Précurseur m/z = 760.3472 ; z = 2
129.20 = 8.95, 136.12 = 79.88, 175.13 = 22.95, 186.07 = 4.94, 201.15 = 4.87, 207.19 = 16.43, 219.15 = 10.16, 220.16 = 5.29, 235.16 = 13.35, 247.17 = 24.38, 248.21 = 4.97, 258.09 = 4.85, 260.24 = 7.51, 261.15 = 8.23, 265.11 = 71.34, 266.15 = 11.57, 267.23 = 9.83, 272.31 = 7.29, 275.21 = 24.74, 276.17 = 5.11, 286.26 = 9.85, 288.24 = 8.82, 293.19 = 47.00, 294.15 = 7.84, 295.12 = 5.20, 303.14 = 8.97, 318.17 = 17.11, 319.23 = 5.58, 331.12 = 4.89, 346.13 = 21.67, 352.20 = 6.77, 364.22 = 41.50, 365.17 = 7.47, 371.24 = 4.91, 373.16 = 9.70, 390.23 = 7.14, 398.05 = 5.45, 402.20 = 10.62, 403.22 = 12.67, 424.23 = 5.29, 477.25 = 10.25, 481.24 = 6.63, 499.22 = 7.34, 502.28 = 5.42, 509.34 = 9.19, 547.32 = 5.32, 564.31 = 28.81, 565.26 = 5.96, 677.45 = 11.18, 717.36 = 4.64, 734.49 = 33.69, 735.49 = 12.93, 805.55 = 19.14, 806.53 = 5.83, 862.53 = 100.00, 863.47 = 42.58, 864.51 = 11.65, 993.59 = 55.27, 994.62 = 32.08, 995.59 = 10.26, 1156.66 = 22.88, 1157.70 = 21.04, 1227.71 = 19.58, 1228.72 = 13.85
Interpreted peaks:
136.12 → imm. Y
175.13 → y1
265.11 → a2
275.21 → b2-H2O
286.26 → y2-NH3
293.19 → b2
303.14 → y2
346.13 → b3-H2O
364.22 → b3
365.17 → b3 isotope
390.23 → y3
403.22 → y8^2
477.25 → y4
499.22 → a4
509.34 → b4-H2O
547.32 → y5-NH3
564.31 → y5
565.26 → y5 isotope
677.45 → y6
717.36 → y7-NH3
734.49 → y7
735.49 → y7 isotope
805.55 → y8
806.53 → y8 isotope
862.53 → y9
863.47 → y9 isotope
993.59 → y10
994.62 → y10 isotope
1156.66 → y11
1157.70 → y11 isotope
1227.71 → y12
1228.72 → y12 isotope
Proposed peptide: EYAYMGAGISSSQR
Match confidence: 0.99
Molecular formula: C64H98N18O23S; Theoretical neutral mass: 1518.6773 Da; Error: +1.7 ppm; Matched intensity: 75%; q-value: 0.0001; Protein match: Acyltransferase (409905, A0A7M7R5S2); Residues: 162-175; Taxon: Apis mellifera; Order not shown by the fragments: E1-Y2

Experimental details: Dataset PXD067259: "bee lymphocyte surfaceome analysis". Derived from Apis mellifera. Sample conditions: material: hemocytes; extract: cell-surface tryptic shaving peptides. The protease used was trypsin. The spectra come from Orbitrap Exploris 240, and fragmentation was by HCD. Fragment tolerance: 0.5 m/z.